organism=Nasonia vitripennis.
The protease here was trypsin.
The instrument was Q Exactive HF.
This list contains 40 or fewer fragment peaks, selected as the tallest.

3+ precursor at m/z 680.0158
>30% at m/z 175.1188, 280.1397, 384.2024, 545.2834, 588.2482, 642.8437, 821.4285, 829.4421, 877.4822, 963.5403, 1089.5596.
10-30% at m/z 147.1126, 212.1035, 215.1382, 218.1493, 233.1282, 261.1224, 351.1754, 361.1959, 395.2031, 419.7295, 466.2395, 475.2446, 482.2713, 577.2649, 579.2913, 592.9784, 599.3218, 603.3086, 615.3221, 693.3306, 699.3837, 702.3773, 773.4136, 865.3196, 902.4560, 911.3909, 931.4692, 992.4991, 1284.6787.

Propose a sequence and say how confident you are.
AAHALDNKQPN(+0.98)GSMLASIAK
Probability: 99%
Also possible: none in contention

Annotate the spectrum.
y11 (1089.5596), y11²⁺ (545.2834), b3 (280.1397), b8 (821.4285), y9 (877.4822), b4 (351.1754), y10 (992.4991), y1 (147.1126), b9-H2O (931.4692), b9-H2O²⁺ (466.2395), y2 (218.1493), b9²⁺ (475.2446), b7 (693.3306), b6 (579.2913)

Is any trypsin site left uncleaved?
The count is 1, after K8.

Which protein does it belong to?
Medium-chain specific acyl-CoA dehydrogenase, mitochondrial (100114108, A0A7M7QWU1), residues 330 to 349.

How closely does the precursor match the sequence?
m/z calculated: 680.0177. Resulting error: -2.8 ppm.